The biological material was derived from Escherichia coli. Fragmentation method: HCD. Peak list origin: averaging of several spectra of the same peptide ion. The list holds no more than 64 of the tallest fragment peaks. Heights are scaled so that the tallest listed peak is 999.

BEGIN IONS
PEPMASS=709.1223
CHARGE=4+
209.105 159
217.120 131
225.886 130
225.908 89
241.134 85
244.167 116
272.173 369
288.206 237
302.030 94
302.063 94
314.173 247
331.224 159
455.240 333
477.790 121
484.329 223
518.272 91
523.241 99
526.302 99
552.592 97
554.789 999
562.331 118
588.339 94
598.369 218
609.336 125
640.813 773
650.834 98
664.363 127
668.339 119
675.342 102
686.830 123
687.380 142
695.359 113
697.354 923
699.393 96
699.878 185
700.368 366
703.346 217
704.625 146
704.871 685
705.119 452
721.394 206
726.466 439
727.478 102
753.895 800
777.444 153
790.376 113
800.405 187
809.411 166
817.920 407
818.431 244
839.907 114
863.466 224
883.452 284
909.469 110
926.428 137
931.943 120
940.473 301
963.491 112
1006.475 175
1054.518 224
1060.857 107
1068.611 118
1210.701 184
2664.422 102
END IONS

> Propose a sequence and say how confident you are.
TRILNKPMNMQLLGDAQPHTGGERR (prob. 0.99)

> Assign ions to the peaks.
331.224 y2 | 909.469 y8 | 455.240 y8^2 | 554.789 y10^2 | 640.813 y12^2 | 697.354 y13^2 | 753.895 y14^2 | 817.920 y15^2 | 883.452 y16^2 | 940.473 y17^2 | 1054.518 y19^2 | 703.346 y19^3 | 484.329 b4 | 598.369 b5 | 726.466 b6 | 477.790 b8^2 | 1068.611 b9 | 664.363 b11^2 | 777.444 b13^2 | 863.466 b15^2 | 809.411 y15-NH3^2 | 931.943 y17-NH3^2 | 241.134 b2-NH3 | 526.302 b9-NH3^2 | 704.625 parent-H2O^4 | 704.871 parent-NH3^4 | 705.119 parent-NH3^4 M+1 | 727.478 b6 M+1 | 818.431 y15^2 M+1

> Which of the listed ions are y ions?
y2, y8, y10, y12, y13, y14, y15, y16, y17 and y19.